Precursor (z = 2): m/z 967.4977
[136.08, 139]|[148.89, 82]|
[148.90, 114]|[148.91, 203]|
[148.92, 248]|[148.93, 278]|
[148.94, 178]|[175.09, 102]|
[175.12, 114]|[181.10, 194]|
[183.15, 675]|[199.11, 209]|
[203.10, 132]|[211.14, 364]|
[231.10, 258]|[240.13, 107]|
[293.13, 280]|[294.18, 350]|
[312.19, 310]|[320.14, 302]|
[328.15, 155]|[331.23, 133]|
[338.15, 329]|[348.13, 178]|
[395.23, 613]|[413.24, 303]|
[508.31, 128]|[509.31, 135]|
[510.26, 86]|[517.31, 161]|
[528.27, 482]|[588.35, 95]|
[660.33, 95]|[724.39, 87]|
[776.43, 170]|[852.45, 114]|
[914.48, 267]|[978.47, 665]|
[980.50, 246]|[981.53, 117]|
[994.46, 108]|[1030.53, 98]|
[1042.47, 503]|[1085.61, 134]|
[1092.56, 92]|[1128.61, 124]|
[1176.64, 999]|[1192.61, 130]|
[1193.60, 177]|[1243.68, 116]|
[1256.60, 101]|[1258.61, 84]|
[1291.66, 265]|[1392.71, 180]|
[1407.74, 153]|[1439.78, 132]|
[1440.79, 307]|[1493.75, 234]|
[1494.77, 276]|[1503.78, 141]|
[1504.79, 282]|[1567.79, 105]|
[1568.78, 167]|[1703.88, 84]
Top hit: TEPITTDPVGFTSAWLAK (confidence 99%)
PTMs: none
Chemical formula: C89H136N20O28
Calculated monoisotopic mass: 1932.9833 Da
Mass error: -1.3 ppm
Backbone bonds with an ion: 10 of 17
Neutral mass: 1932.981 Da
Identified fragments: 1176.64 is y11, 528.27 is int. PITTD, 294.18 is int. PIT-H2O, 312.19 is int. PIT, 413.24 is int. PITT, 1291.66 is y12, 231.10 is b2, 1493.75 is y14, 1392.71 is y13, 776.43 is y7, 517.31 is y4, 328.15 is b3, 331.23 is y3, 203.10 is a2, 852.45 is y16^2+, 588.35 is y5, 1703.88 is y16

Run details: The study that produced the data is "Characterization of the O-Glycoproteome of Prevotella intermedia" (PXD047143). Derived from Prevotella intermedia ATCC 25611 = DSM 20706. Conditions of this sample: strain: ATCC 25611. The peptides result from digestion with trypsin. Mass spectrometer: Orbitrap Fusion Lumos.